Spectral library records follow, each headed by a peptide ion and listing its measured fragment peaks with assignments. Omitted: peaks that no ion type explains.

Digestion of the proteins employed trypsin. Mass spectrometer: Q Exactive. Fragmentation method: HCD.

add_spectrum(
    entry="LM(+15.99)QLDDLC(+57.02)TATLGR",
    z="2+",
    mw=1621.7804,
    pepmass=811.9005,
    mass=np.array([175.119,197.129,232.141,261.127,389.185,446.274,778.393,891.474,1121.526,1234.611,1345.646,1362.672]),
    height=np.array([65,33,42,73,69,34,66,41,100,74,31,84]),
    ann=["y1+","b2-CH4SO+","y2+","b2+","b3+","y4+","y7+","y8+","y10+","y11+","y12-NH3+","y12+"]
)
Confidence: 99%

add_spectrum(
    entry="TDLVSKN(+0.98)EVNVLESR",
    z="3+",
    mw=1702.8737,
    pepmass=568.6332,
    mass=np.array([175.119,189.087,217.082,262.151,330.166,391.193,504.279,603.349,638.331,687.867,717.390,744.408,888.425,1060.527]),
    height=np.array([61,31,66,45,41,49,100,37,41,27,54,32,31,38]),
    ann=["y1+","a2+","b2+","y2+","b3+","y3+","y4+","y5+","y11++","y12++","y6+","y13++","b8+","y9+"]
)
Confidence: 95%

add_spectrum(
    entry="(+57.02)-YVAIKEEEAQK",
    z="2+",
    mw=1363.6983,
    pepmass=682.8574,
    mass=np.array([101.072,129.103,130.087,147.113,193.097,257.161,258.144,275.171,292.166,320.161,346.210,391.198,431.220,475.251,487.763,504.282,523.280,572.816,587.269,604.294,674.344,715.326,733.338,861.432,890.463,956.500,974.515,1019.501,1027.544,1028.527,1045.552,1090.533,1144.617,1218.600]),
    height=np.array([3,12,6,11,57,1,4,3,100,34,8,42,3,6,1,5,14,10,4,6,3,6,14,26,3,1,19,4,2,3,70,2,8,1]),
    ann=["Q immonium","y1-H2O+","y1-NH3+","y1+","a1+","y2-H2O+","y2-NH3+","y2+","a2+","b2+","y3+","b3+","y7++","y4+","y8++","b4+","y9++","y10++","y5-NH3+","y5+","precursor-NH3++","y6-H2O+","y6+","y7+","b7+","y8-H2O+","y8+","b8+","y9-H2O+","y9-NH3+","y9+","b9+","y10+","b10+"]
)
Confidence: 85%